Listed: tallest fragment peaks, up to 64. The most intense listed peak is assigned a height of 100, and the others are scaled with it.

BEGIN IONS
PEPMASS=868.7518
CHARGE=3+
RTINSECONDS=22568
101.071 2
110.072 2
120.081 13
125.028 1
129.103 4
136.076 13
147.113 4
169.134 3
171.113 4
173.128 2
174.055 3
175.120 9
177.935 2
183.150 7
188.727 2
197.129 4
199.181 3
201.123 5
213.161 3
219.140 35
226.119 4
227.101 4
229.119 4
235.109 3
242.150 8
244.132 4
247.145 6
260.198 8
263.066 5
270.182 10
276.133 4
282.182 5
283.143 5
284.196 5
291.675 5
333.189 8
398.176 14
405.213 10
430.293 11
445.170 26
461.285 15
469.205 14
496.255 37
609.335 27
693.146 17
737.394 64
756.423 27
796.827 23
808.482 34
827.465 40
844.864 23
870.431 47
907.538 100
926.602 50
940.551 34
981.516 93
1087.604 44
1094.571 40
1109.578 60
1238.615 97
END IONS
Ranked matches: {"GVDLDQLLDM(+15.99)SYEQLMQLYSAR": 0.90}
Modified residues: oxidation on M10
Calculated mass: 2603.2247 Da
Precursor mass error: +3.4 ppm
Share of listed intensity explained: 37%
Cleavages seen: 8 of 21
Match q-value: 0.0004
Source protein: Small ribosomal subunit protein uS19 (RPS15, P62841)
Residues: 19-40
Neutral mass: 2603.234 Da
Stretches of unproven order: G1-Y12, L15-M16, S20-A21
Fragment matches: 101.071 = imm(Q) | 129.103 = a_2 | 136.076 = imm(Y) | 175.120 = y_1 | 244.132 = a_3 | 333.189 = y_3 | 405.213 = int QLY | 496.255 = y_4 | 609.335 = y_5 | 737.394 = y_6 | 981.516 = y_8 | 1109.578 = y_9 | 1238.615 = y_10

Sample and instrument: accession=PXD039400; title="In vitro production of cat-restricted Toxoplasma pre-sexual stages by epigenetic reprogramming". The study covers Homo sapiens and Toxoplasma gondii RH. Proteins were subjected to digestion with trypsin. Instrument of acquisition: Q Exactive HF.